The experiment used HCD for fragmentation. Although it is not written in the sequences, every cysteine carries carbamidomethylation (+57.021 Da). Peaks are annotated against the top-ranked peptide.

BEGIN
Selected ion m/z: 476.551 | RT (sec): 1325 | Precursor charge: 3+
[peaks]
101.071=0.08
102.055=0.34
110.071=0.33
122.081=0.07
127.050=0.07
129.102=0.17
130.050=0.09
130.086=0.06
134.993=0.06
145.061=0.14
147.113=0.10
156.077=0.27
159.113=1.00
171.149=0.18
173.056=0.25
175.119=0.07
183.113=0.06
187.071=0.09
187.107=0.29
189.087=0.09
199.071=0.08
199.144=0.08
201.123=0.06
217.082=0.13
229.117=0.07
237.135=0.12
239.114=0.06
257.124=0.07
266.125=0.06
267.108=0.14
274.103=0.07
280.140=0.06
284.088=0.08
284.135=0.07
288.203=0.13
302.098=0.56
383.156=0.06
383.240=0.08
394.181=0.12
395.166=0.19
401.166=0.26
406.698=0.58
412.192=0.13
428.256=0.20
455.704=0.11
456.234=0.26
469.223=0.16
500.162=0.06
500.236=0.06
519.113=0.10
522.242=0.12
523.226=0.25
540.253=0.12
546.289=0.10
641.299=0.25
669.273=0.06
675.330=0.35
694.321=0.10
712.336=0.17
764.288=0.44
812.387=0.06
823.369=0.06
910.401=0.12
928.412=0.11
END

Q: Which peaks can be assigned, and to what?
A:
mz,ion
156.08,y1 +H
284.14,y2 +Q
412.19,y3 +Q
540.25,y4 +Q
641.30,y5 +T
712.34,y6 +A
928.41,y8 +SE
173.06,b2 +DG
302.10,b3 +E
401.17,b4 +V
500.24,b5 +V
266.13,y2-H2O
267.11,y2-NH3
394.18,y3-H2O
395.17,y3-NH3
522.24,y4-H2O
523.23,y4-NH3
694.32,y6-H2O
823.37,y7-H2O
910.40,y8-H2O
455.70,y8-H2O²⁺
284.09,b3-H2O
383.16,b4-H2O
145.06,a2
274.10,a3
101.07,Q immonium
102.06,E immonium
110.07,H immonium

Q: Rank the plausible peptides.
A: DGEVVSEATQQQH
Confidence: 0.99

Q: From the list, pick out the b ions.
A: b2, b3, b4 and b5.

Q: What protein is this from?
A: Desmin (DES, P17661), residues 455 to 467.